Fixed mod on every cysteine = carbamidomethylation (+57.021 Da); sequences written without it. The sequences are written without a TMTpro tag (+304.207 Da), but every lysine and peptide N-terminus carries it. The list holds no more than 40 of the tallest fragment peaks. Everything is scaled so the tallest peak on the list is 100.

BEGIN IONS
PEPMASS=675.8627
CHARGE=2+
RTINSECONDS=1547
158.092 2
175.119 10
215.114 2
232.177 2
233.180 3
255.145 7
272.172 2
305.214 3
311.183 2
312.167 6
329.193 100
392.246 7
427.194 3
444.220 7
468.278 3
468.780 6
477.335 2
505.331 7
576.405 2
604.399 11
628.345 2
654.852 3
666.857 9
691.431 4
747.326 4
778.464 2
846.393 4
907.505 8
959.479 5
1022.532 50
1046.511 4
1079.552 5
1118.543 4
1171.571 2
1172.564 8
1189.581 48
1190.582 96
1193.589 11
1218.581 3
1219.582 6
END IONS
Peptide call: SLVSSEDGPR [0.99]
Modifications: only the fixed ones | Bonds covered: 9 of 9 | Protein: Protein furry homolog (Fry, E9Q8I9) | Location: 2440-2449 | Termini: one end was not made by the enzyme | Residues the ladder does not order: none
Ion assignments: 175.119 y1 | 272.172 y2 | 329.193 y3 | 444.220 y4 | 747.326 y7 | 846.393 y8 | 959.479 y9 | 392.246 b1 | 505.331 b2 | 604.399 b3 | 691.431 b4 | 778.464 b5 | 907.505 b6 | 1022.532 b7 | 1079.552 b8 | 158.092 y1-NH3 | 255.145 y2-NH3 | 311.183 y3-H2O | 312.167 y3-NH3 | 427.194 y4-NH3 | 477.335 a2 | 576.405 a3 | 666.857 p-H2O++ | 305.214 intact tag

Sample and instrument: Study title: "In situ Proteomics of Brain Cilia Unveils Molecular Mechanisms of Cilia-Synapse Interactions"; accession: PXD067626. The sample derives from Mus musculus. Sample details: extract: streptavidin-enriched biotinylated proteins; fraction: fraction 3. Protease: trypsin. Fragmentation type: HCD.